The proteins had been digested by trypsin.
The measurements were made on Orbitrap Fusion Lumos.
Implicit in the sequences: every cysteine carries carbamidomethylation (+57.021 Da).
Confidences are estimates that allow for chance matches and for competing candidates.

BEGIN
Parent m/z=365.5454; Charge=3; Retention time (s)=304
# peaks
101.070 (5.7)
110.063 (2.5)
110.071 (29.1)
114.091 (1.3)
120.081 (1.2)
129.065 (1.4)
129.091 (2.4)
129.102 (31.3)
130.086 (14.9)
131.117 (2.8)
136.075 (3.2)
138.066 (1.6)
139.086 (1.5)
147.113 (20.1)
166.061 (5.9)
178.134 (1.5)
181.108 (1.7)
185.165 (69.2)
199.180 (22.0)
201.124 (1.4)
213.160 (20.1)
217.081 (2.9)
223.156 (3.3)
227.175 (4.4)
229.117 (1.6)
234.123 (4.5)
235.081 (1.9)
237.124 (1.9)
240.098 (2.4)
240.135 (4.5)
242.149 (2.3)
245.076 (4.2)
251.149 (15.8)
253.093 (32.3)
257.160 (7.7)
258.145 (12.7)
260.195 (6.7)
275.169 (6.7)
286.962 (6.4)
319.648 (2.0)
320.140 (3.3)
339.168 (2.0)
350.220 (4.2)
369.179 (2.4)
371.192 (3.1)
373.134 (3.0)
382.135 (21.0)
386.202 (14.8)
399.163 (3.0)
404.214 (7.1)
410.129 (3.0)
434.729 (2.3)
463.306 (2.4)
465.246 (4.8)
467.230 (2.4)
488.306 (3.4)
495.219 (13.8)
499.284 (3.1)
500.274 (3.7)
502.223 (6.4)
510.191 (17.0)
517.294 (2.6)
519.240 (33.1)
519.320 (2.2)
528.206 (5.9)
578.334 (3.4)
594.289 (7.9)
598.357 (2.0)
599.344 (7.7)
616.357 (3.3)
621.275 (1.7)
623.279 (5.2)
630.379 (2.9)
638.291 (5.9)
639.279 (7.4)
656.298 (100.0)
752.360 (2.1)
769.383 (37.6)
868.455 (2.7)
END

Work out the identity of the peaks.
101.07 (imm Q), 110.07 (imm H), 129.10 (y1-H2O), 130.09 (y1-NH3), 147.11 (y1), 185.17 (int(LV-CO)), 199.18 (a2), 213.16 (int(LV)), 217.08 (int(DE-CO)), 223.16 (int(IH-CO)), 227.18 (b2), 245.08 (int(DE)), 251.15 (int(IH)), 253.09 (int(HD)), 257.16 (y2-H2O), 258.15 (y2-NH3), 275.17 (y2), 319.65 (y5-H2O++), 320.14 (y5-NH3++), 350.22 (int(VIH)), 373.13 (int(DEQ)), 382.14 (int(HDE)), 386.20 (y3-H2O), 404.21 (y3), 434.73 (y7++), 463.31 (int(LVIH)), 465.25 (int(VIHD)), 495.22 (int(IHDE)), 510.19 (int(HDEQ)), 519.24 (y4), 638.29 (y5-H2O), 639.28 (y5-NH3), 656.30 (y5), 752.36 (y6-NH3), 769.38 (y6), 868.46 (y7)

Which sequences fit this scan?
ILVIHDEQK
Est. probability: 99%

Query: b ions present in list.
b2.

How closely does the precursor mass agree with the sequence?
From the calculated m/z, 365.5450, an error of +1.1 ppm follows.

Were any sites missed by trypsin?
The peptide contains none.